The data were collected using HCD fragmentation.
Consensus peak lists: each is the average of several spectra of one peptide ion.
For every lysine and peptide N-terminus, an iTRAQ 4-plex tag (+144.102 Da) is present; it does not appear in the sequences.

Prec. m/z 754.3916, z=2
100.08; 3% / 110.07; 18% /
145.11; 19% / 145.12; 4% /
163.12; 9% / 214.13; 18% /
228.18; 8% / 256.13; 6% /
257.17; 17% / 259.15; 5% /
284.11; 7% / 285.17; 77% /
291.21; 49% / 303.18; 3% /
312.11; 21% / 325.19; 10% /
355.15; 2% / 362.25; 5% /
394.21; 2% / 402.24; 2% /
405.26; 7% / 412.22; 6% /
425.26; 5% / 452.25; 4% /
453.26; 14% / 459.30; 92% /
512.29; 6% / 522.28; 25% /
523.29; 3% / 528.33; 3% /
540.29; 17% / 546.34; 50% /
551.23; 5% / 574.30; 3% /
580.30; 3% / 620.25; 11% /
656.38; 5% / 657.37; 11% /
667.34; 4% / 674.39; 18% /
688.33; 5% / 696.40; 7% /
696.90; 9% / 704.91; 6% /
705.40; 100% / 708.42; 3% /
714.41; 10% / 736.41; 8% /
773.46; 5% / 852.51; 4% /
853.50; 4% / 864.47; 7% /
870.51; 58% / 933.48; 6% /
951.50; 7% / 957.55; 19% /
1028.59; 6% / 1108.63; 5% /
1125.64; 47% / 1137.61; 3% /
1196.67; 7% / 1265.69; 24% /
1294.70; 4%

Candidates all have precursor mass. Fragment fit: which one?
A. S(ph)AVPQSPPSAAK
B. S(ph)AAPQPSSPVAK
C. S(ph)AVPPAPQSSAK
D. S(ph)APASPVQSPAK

Answer: D
The number of matched b and y ions is 6 for A, 7 for B, 5 for C and 13 for D.

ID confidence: 99%
Matched peaks:
| m/z | ion |
|---|---|
| 145.11 | intact tag |
| 256.13 | int PAS |
| 284.11 | a1 |
| 285.17 | b2-H3PO4 |
| 291.21 | y1 |
| 312.11 | b1 |
| 325.19 | int PVQ |
| 355.15 | a2 |
| 362.25 | y2 |
| 412.22 | int SPVQ |
| 452.25 | int PASPV |
| 453.26 | b4-H3PO4 |
| 459.30 | y3 |
| 528.33 | y4-H2O |
| 540.29 | b5-H3PO4 |
| 546.34 | y4 |
| 551.23 | b4 |
| 580.30 | int PASPVQ |
| 620.25 | b5-H2O |
| 656.38 | y5-H2O |
| 657.37 | y5-NH3 |
| 674.39 | y5 |
| 705.40 | prec-H3PO4++ |
| 736.41 | b7-H3PO4 |
| 773.46 | y6 |
| 864.47 | b8-H3PO4 |
| 870.51 | y7 |
| 951.50 | b9-H3PO4 |
| 957.55 | y8 |
| 1028.59 | y9 |
| 1125.64 | y10 |
| 1196.67 | y11 |